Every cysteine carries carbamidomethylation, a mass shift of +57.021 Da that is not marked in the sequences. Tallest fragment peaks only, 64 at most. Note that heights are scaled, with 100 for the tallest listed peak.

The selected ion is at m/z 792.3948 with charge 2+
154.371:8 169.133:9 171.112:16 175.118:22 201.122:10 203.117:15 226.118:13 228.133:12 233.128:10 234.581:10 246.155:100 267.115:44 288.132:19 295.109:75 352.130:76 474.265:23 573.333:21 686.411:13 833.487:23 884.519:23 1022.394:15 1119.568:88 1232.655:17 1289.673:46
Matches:
1. M[Oxidation]FGLGNDFIVIDAR (firm, 99%)
Modifications: oxidation on M1 | Molecular formula: C71H110N18O21S | Theoretical neutral mass: 1582.7814 Da | Bonds covered: 9 of 13 | Observed mass: 1582.775 Da | Residues the ladder does not order: M1-F2, G5-D7, I11-D12
Fragment ions: 246.155 (y2) | 1119.568 (y10) | 352.130 (b3) | 295.109 (b2) | 1289.673 (y12) | 267.115 (a2) | 474.265 (y4) | 833.487 (y7) | 175.118 (y1) | 573.333 (y5) | 288.132 (b3-CH4SO) | 1232.655 (y11) | 171.112 (int GL) | 686.411 (y6) | 228.133 (int GLG)

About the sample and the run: The proteins had been digested by trypsin. The instrument used was Q Exactive.